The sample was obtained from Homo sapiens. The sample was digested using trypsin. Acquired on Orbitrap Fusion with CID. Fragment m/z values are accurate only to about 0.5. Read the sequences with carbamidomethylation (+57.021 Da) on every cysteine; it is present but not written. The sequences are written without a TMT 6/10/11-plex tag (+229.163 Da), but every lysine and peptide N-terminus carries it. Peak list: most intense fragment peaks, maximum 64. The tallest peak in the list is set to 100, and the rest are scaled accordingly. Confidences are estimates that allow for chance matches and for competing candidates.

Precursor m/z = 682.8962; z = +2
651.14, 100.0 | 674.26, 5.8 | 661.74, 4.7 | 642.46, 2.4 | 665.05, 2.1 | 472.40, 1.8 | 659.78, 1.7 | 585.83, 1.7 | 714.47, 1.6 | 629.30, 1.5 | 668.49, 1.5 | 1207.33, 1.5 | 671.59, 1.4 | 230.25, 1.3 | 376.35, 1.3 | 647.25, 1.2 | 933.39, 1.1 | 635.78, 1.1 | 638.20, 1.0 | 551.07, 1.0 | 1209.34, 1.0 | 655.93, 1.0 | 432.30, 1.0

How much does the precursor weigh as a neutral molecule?
Multiplying (m/z − 1.00728) by 2 gives a neutral mass of 1363.778 Da.

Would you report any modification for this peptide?
Modified: yes (oxidation on M6).

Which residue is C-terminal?
Lysine, symbol K.

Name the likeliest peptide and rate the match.
LEIEQM(ox)K [0.85]

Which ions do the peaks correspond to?
* 472.40 = b2
* 714.47 = b4
* 376.35 = y1

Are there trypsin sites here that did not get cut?
No missed sites.

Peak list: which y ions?
y1.

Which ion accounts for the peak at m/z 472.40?
The ion b2 accounts for m/z 472.40: the first 2 residues (LE), charge 1+.

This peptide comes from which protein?
Collagen alpha-1(V) chain (COL5A1, P20908), residues 1620 to 1626.